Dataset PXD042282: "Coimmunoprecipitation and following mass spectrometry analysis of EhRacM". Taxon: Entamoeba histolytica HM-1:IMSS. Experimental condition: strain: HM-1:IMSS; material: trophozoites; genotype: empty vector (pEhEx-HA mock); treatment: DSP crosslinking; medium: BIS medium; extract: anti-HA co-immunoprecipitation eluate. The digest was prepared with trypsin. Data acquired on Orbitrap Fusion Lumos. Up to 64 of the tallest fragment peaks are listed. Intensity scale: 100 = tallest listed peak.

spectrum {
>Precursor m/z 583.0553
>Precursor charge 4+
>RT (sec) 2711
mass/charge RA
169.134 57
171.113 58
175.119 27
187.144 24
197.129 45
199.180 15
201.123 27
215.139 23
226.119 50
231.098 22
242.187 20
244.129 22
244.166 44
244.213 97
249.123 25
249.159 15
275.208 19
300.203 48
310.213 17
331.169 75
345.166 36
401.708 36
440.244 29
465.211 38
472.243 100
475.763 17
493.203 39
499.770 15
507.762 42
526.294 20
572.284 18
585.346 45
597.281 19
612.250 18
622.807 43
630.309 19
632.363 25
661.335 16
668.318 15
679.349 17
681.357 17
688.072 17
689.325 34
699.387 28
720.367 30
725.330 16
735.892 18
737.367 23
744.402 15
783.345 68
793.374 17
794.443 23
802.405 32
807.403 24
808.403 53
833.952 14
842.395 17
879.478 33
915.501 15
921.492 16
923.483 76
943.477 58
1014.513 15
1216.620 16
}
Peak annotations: y1 +R at 175.119, y5 at 585.346, y6 +N at 699.387, y8 +PM[Oxidation] at 943.477, y8^2+ at 472.243, y9 +A at 1014.513, y9^2+ at 507.762, y10^2+ +E at 572.284, y11^2+ +T at 622.807, y12^2+ +L at 679.349, y13^2+ +L at 735.892, y15^2+ +PV at 833.952, y19^3+ at 720.367, b2 +VA at 171.113, y8-64 at 879.478, y8-64^2+ at 440.244, y9-64^2+ at 475.763, internal PVL at 310.213, internal PEEH at 493.203, internal PEEHPV at 689.325
Best match: VAPEEHPVLLTEAPM[Oxidation]NPKANR
Confidence: 99%
Mods: oxidation on M15 | Calculated mass: 2328.1896 Da | Mass error: +1.1 ppm | Intensity explained: 34% | Backbone bonds with an ion: 11 of 20 | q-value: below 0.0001 | Observed mass: 2328.192 Da | Order not fixed by the main ion series: V1-A2, P3-H6, P7-V8, P14-M15, P17-N20